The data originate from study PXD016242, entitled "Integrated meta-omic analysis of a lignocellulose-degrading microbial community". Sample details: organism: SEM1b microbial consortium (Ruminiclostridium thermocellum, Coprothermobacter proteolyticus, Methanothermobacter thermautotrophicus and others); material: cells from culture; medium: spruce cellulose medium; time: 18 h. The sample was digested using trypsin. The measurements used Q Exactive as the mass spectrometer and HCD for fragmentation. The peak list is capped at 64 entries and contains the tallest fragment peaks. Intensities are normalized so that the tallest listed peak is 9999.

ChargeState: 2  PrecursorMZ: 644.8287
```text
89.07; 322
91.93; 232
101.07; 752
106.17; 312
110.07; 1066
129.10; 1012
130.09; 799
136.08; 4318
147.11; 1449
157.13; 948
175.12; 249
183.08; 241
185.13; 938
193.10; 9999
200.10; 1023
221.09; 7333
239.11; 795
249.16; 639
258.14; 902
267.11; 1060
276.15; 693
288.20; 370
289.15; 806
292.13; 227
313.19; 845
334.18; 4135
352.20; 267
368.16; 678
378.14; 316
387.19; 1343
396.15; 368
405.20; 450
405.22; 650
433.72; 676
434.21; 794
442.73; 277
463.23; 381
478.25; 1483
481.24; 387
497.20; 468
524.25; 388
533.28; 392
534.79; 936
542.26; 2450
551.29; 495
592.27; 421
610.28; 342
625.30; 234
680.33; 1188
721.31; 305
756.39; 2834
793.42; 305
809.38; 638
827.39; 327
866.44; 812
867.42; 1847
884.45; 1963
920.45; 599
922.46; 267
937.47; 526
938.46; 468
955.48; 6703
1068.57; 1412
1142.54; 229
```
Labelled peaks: 147.11 (y1), 276.15 (y2), 405.20 (y3), 542.26 (y4), 756.39 (y6), 955.48 (y8), 478.25 (y8²⁺), 1068.57 (y9), 534.79 (y9²⁺), 221.09 (b2), 334.18 (b3), 1142.54 (b10), 129.10 (y1-H2O), 130.09 (y1-NH3), 258.14 (y2-H2O), 387.19 (y3-H2O), 524.25 (y4-H2O), 625.30 (y5-H2O), 433.72 (y7-H2O²⁺), 937.47 (y8-H2O), 938.46 (y8-NH3), 193.10 (a2), 157.13 (int(IA-CO)), 185.13 (int(IA)), 200.10 (int(AQ)), 239.11 (int(TH)), 267.11 (int(HE)), 313.19 (int(IAQ)), 352.20 (int(LTH)), 368.16 (int(THE)), 378.14 (int(HEE-H2O)), 396.15 (int(HEE)), 481.24 (int(LTHE)), 497.20 (int(THEE)), 101.07 (imm. Q), 110.07 (imm. H), 136.08 (imm. Y)
Top hit: GYIAQLTHEEK
Reliability: 99%
Modified residues: none
Molecular formula: C57H89N15O19
Calculated mass: 1287.6459 Da
Precursor mass error: -2.4 ppm
Explained intensity: 80%
Bonds covered: 7 of 10
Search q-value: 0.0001
Protein: Tyrosine--tRNA ligase (tyrS, A3DDC9)
Taxon: Acetivibrio thermocellus
Stretches of unproven order: G1-Y2, A4-Q5, L6-T7